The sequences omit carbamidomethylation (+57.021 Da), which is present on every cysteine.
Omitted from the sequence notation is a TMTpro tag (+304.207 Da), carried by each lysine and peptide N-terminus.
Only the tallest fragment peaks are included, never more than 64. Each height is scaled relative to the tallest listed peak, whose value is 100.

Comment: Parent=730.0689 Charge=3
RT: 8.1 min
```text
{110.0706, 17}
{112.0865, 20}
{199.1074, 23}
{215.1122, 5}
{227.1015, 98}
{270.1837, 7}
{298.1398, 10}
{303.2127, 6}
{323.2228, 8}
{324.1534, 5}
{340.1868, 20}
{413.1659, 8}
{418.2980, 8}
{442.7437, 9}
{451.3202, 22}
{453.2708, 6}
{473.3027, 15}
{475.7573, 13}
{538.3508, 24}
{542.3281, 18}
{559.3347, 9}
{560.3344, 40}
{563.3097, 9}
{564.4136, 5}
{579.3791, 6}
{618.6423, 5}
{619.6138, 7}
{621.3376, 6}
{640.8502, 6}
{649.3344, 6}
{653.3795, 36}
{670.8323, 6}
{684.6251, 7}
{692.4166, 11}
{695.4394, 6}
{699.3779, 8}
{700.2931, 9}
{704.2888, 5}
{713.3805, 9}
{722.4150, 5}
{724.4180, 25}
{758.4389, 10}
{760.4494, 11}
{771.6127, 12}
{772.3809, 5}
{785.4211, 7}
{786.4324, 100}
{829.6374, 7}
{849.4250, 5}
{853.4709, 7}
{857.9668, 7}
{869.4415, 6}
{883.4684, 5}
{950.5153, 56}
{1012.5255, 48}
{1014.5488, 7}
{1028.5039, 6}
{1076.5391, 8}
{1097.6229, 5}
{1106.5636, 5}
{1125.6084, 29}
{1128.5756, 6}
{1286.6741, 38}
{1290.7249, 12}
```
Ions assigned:
199.1074,internal PE-CO
227.1015,internal PE
298.1398,internal PEA
324.1534,internal PEP
340.1868,internal PEL
413.1659,internal PEAD
451.3202,y1
453.2708,internal PELL
473.3027,b2
475.7573,y6²⁺
538.3508,y2
542.3281,b3-H2O
560.3344,b3
653.3795,y3
724.4180,y4
758.4389,a5
786.4324,b5
853.4709,y5
950.5153,y6
1012.5255,b7
1125.6084,b8
Best match: PASPEPELLPEADSK
Certainty: 99%
Mods: only the fixed ones; Molecular formula: C85[13C]14H160N18[15N]4O32; Calculated mass: 2187.1920 Da; Precursor error: -3.3 ppm; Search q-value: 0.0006; Protein's organism: Homo sapiens; Precursor neutral mass: 2187.185 Da

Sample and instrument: Organism: Homo sapiens. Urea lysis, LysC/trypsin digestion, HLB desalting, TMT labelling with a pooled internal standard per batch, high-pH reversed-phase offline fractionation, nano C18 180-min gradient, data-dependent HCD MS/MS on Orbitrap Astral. Conditions of this sample: run type: fraction series; material: spinal cord tissue; extract: high-pH reversed-phase peptide fraction; fraction: 54. Digestion was done with trypsin. Note that the data were acquired on Orbitrap Astral with HCD fragmentation.